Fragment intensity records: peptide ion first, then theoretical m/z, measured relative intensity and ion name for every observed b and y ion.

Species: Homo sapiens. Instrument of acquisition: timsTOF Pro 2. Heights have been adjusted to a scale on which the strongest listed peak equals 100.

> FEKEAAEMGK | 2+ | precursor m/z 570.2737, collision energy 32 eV
277.118 (I=45) <b2>
335.175 (I=70) <y3>
464.217 (I=47) <y4>
534.256 (I=37) <b4>
535.254 (I=37) <y5>
605.293 (I=11) <b5>
606.292 (I=87) <y6>
735.334 (I=100) <y7>
805.373 (I=21) <b7>
863.429 (I=70) <y8>
992.472 (I=10) <y9>

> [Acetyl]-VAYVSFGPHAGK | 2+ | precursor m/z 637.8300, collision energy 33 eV
412.230 (I=86) <y4>
509.283 (I=41) <y5>
566.305 (I=79) <y6>
713.373 (I=100) <y7>
800.405 (I=51) <y8>
899.473 (I=67) <y9>
1062.537 (I=62) <y10>
1133.574 (I=17) <y11>

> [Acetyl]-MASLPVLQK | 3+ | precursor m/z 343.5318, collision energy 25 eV
292.692 (I=100) <y5^2>
349.234 (I=77) <y6^2>
392.750 (I=43) <y7^2>
428.269 (I=88) <y8^2>
584.377 (I=17) <y5>
697.461 (I=57) <y6>
784.493 (I=18) <y7>

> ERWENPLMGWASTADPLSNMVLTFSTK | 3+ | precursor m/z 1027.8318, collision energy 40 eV
248.160 (I=23) <y2>
335.193 (I=48) <y3>
406.688 (I=37) <b6^2>
472.230 (I=50) <b3>
482.261 (I=25) <y4>
528.750 (I=47) <b8^2>
557.261 (I=100) <b9^2>
583.309 (I=47) <y5>
601.273 (I=62) <b4>
650.301 (I=69) <b10^2>
669.360 (I=52) <y12^2>
685.819 (I=31) <b11^2>
696.393 (I=43) <y6>
715.316 (I=41) <b5>
726.874 (I=49) <y13^2>
729.335 (I=49) <b12^2>
779.859 (I=30) <b13^2>
795.461 (I=34) <y7>
815.378 (I=10) <b14^2>
856.432 (I=52) <y16^2>
872.891 (I=20) <b15^2>
891.951 (I=11) <y17^2>
925.453 (I=10) <b7>
926.502 (I=38) <y8>
977.959 (I=25) <b17^2>
984.990 (I=23) <y18^2>
1021.475 (I=35) <b18^2>
1040.544 (I=23) <y9>
1056.493 (I=20) <b8>
1078.497 (I=61) <b19^2>
1079.021 (I=96) <y20^2>
1113.515 (I=12) <b9>
1127.577 (I=50) <y10>
1144.017 (I=47) <b20^2>
1184.090 (I=42) <y22^2>
1240.661 (I=31) <y11>
1250.093 (I=55) <b22^2>
1299.594 (I=42) <b10>
1300.617 (I=47) <b23^2>
1337.713 (I=20) <y12>
1370.631 (I=31) <b11>
1398.672 (I=10) <y25^2>
1452.740 (I=24) <y13>
1523.777 (I=20) <y14>

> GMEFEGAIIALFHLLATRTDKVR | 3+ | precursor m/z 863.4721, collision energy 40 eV
318.112 (I=28) <b3>
402.282 (I=38) <y3>
517.309 (I=12) <y4>
586.859 (I=100) <y10^2>
594.223 (I=22) <b5>
728.923 (I=39) <y12^2>
820.983 (I=93) <y14^2>
835.365 (I=27) <b8>
877.525 (I=59) <y15^2>
934.067 (I=68) <y16^2>
969.586 (I=25) <y17^2>
998.097 (I=52) <y18^2>
1036.553 (I=45) <b19^2>
1062.618 (I=13) <y19^2>
1136.152 (I=39) <y20^2>

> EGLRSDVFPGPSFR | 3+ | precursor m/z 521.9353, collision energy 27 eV
253.640 (I=38) <y4^2>
330.677 (I=45) <y6^2>
409.219 (I=66) <y3>
456.257 (I=44) <b4>
506.272 (I=30) <y4>
563.294 (I=66) <y5>
658.315 (I=54) <b6>
660.346 (I=67) <y6>
757.384 (I=100) <b7>
807.415 (I=36) <y7>
904.452 (I=8) <b8>

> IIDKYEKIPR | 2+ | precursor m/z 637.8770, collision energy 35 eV
227.175 (I=37) <b2>
272.172 (I=42) <y2>
342.202 (I=22) <b3>
385.256 (I=34) <y3>
470.297 (I=41) <b4>
513.351 (I=48) <y4>
633.361 (I=25) <b5>
642.393 (I=47) <y5>
805.457 (I=46) <y6>
933.552 (I=32) <y7>
1048.579 (I=100) <y8>
1161.663 (I=28) <y9>

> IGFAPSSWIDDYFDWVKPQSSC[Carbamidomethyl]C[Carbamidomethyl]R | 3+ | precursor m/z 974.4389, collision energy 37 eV
318.181 (I=26) <b3>
389.218 (I=43) <b4>
447.681 (I=70) <y7^2>
511.729 (I=36) <y8^2>
561.263 (I=47) <y9^2>
654.303 (I=20) <y10^2>
660.335 (I=12) <b7>
785.350 (I=33) <y12^2>
866.882 (I=24) <y13^2>
894.356 (I=47) <y7>
981.909 (I=18) <y15^2>
1038.451 (I=8) <y16^2>
1131.491 (I=21) <y17^2>
1175.007 (I=39) <y18^2>
1218.523 (I=19) <y19^2>
1267.049 (I=100) <y20^2>
1302.568 (I=8) <y21^2>
1376.102 (I=21) <y22^2>
1404.613 (I=25) <y23^2>
1422.625 (I=17) <y11>

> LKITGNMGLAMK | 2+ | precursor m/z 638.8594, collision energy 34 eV
242.186 (I=51) <b2>
278.153 (I=30) <y2>
349.190 (I=57) <y3>
355.270 (I=13) <b3>
456.318 (I=13) <b4>
462.274 (I=30) <y4>
513.340 (I=30) <b5>
519.296 (I=84) <y5>
650.336 (I=100) <y6>
758.423 (I=15) <b7>
764.379 (I=32) <y7>
815.444 (I=13) <b8>
821.401 (I=90) <y8>
922.448 (I=75) <y9>
999.566 (I=29) <b10>
1035.533 (I=76) <y10>
1163.628 (I=32) <y11>

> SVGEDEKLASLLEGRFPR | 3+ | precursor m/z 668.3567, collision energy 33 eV
244.129 (I=93) <b3>
316.685 (I=72) <y5^2>
419.240 (I=74) <y3>
437.748 (I=69) <y7^2>
488.199 (I=12) <b5>
508.748 (I=26) <b10^2>
537.806 (I=100) <y9^2>
573.325 (I=58) <y10^2>
629.867 (I=32) <y11^2>
632.363 (I=50) <y5>
693.914 (I=39) <y12^2>
758.436 (I=51) <y13^2>
815.949 (I=25) <y14^2>
858.420 (I=30) <b8>
880.471 (I=12) <y15^2>
908.981 (I=98) <y16^2>
929.457 (I=48) <b9>
1074.605 (I=24) <y9>
1258.727 (I=32) <y11>

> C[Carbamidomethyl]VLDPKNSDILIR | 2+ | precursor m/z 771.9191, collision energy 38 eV
260.106 (I=62) <b2>
373.190 (I=35) <b3>
401.287 (I=30) <y3>
488.217 (I=42) <b4>
514.371 (I=100) <y4>
830.473 (I=72) <y7>
1029.467 (I=28) <b9>
1055.621 (I=77) <y9>
1170.648 (I=15) <y10>
1283.732 (I=46) <y11>

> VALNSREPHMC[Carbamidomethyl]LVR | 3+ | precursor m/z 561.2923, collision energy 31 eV
385.711 (I=9) <b7^2>
387.271 (I=47) <y3>
408.204 (I=60) <y6^2>
456.731 (I=100) <y7^2>
502.767 (I=53) <b9^2>
547.302 (I=78) <y4>
599.303 (I=10) <y9^2>
641.373 (I=9) <b6>
642.819 (I=54) <y10^2>
678.343 (I=34) <y5>
699.840 (I=62) <y11^2>
754.379 (I=34) <b13^2>
756.382 (I=81) <y12^2>
770.416 (I=60) <b7>
791.901 (I=21) <y13^2>
815.401 (I=30) <y6>
867.468 (I=31) <b8>
912.454 (I=41) <y7>
1004.527 (I=41) <b9>
1041.497 (I=9) <y8>